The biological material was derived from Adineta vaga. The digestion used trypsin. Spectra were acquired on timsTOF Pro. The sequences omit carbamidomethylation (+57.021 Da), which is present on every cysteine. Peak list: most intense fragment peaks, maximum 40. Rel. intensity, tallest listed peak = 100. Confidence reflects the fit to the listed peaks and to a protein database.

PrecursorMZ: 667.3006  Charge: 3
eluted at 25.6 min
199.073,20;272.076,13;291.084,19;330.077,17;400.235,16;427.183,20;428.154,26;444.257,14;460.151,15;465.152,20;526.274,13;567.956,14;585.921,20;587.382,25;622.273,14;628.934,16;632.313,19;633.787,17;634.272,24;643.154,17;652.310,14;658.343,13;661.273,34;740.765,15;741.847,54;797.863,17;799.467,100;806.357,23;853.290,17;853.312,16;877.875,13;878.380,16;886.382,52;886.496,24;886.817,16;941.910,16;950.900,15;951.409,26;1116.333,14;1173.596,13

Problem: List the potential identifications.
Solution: VECEGYDCTSPDAQIKK (very strong)

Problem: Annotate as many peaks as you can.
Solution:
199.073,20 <?>;272.076,13 <?>;291.084,19 <?>;330.077,17 <?>;400.235,16 <y7(2+)>;427.183,20 <?>;428.154,26 <?>;444.257,14 <?>;460.151,15 <?>;465.152,20 <?>;526.274,13 <?>;567.956,14 <?>;585.921,20 <?>;587.382,25 <y5>;622.273,14 <?>;628.934,16 <?>;632.313,19 <?>;633.787,17 <?>;634.272,24 <y16(3+)>;643.154,17 <?>;652.310,14 <?>;658.343,13 <?>;661.273,34 <?>;740.765,15 <?>;741.847,54 <y13(2+)>;797.863,17 <y14-NH3(2+)>;799.467,100 <y7>;806.357,23 <y14(2+)>;853.290,17 <?>;853.312,16 <b7>;877.875,13 <y15-NH3(2+)>;878.380,16 <y15-NH3(2+)+i>;886.382,52 <y15(2+)>;886.496,24 <y8>;886.817,16 <?>;941.910,16 <y16-H2O(2+)>;950.900,15 <y16(2+)>;951.409,26 <y16(2+)+i>;1116.333,14 <?>;1173.596,13 <?>